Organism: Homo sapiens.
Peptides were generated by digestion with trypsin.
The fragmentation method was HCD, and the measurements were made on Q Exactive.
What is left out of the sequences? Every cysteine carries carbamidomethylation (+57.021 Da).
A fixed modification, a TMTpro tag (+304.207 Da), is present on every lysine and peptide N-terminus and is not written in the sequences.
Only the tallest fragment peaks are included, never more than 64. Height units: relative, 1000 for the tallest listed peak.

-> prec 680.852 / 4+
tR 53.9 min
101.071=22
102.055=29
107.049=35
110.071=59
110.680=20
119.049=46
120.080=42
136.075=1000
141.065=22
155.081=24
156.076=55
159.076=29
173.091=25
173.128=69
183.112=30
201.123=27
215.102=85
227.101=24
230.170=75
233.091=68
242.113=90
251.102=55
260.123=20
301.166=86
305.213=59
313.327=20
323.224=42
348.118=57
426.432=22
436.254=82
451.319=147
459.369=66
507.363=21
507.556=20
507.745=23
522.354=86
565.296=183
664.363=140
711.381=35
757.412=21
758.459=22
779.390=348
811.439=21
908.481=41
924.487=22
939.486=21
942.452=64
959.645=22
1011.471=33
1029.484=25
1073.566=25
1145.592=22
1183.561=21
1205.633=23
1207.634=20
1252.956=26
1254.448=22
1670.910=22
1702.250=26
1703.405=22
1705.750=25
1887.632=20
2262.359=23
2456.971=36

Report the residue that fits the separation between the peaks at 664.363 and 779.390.
gap=115.027; residue=aspartate (D); residue mass=115.027

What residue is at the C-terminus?
K, that is, lysine.

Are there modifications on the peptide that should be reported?
No, none.

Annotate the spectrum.
imm. Y at 136.075, b(4) at 779.390, b(2) at 565.296, y(1) at 451.319, b(3) at 664.363, internal-SAT-18 at 242.113, y(2) at 522.354, internal-VD at 215.102, b(1) at 436.254, internal-TV-28 at 173.128, internal-YS-18 at 233.091, b(5) at 942.452, tag ion at 305.213, internal-YS at 251.102, y(5) at 908.481, b(6)-18 at 1011.471, internal-TV-18 at 183.112, imm. E at 102.055, internal-SA at 159.076, internal-TV at 201.123, internal-AT at 173.091, b(6) at 1029.484, internal-PE at 227.101, internal-AT-18 at 155.081, internal-SA-18 at 141.065, imm. Q at 101.071, b(8)-18 at 1183.561, internal-SAT at 260.123

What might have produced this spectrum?
MEVDYSATVDQRLPECAK - 0.99

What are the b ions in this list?
b1, b2, b3, b4, b5 and b6.